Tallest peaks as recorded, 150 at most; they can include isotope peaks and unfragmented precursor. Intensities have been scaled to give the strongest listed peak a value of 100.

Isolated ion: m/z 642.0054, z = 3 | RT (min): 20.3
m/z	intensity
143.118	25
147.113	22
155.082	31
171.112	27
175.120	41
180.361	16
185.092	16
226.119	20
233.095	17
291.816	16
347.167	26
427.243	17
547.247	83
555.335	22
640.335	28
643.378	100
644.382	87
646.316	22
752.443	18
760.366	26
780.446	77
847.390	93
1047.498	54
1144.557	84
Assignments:
mz,ion
175.120,y1 +R
347.167,y3 +GD
547.247,y5 +AE
646.316,y6 +V
760.366,y7 +N
847.390,y8 +S
1047.498,y10 +SL
1144.557,y11 +P
427.243,b4
555.335,b5 +K
780.446,b8 +PGA
143.118,internal VA-CO
155.082,internal PG
171.112,internal VA
185.092,internal PS
226.119,internal PGA
Putative peptide: RGVNKPGAPSLSNVAEGDR 99%
Modifications: none
Elemental formula: C79H134N28O28
Calculated mass: 1922.9922 Da
Explained intensity: 69%
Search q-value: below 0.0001
Protein: Tandem-95 repeat protein (F6W70_12105, A0AAD3ZXL3)

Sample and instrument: The sample was obtained from Microbacterium sp. Recorded for this sample: strain: HG3. The proteins had been digested by trypsin. Instrument | Q Exactive HF.